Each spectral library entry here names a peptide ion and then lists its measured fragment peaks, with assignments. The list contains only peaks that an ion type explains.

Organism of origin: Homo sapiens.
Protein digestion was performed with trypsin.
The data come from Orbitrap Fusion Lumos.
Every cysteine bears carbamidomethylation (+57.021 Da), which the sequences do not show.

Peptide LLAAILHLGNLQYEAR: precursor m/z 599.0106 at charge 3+
157.135:5% "int LA-CO"
175.119:8% "y1"
185.129:9% "int LA"
199.180:100% "a2"
223.157:6% "int LH-CO"
227.175:41% "b2"
246.155:15% "y2"
251.150:16% "int LH"
256.165:31% "int LAA"
298.212:9% "b3"
341.257:6% "a4"
364.234:10% "int ILH"
369.251:6% "b4"
538.260:16% "y4"
600.811:26% "y10^2+"
657.351:19% "y11^2+"
666.322:13% "y5"
749.405:17% "y13^2+"
779.401:8% "y6"
784.929:64% "y14^2+"
841.466:8% "y15^2+"
893.452:10% "y7"
950.467:86% "y8"
1063.552:63% "y9"
1200.611:46% "y10"
1313.710:8% "y11"
Match probability: 99%